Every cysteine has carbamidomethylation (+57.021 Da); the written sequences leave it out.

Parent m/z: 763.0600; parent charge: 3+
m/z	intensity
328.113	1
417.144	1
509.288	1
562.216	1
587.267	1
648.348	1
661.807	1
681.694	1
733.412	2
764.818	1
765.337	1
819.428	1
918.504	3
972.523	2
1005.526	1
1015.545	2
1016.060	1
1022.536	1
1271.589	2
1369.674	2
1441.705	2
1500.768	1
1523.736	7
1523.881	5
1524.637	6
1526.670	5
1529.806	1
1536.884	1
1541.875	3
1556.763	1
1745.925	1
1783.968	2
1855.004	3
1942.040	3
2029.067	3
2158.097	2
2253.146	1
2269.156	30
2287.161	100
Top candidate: EESPVSHVYLEVVSK[+86.0368]HFSK - 30%; alternatively EESPVSHVYLEVVSKHFSK[+86.0368] - 5%
The fragments leave the site open.
Matched peaks for the first candidate: 328.113 = b3-H2O, 509.288 = y8^2, 819.428 = y6, 918.504 = y7, 1369.674 = b12, 1745.925 = y14, 1942.040 = y16, 2029.067 = y17, 2158.097 = y18, 2287.161 = p

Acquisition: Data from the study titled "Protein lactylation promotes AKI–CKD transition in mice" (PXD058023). Biological source: Mus musculus. The sample: material: kidney. Digested with trypsin. Acquisition instrument: timsTOF Pro. The software merged each recognised isotope cluster into one peak at charge 1.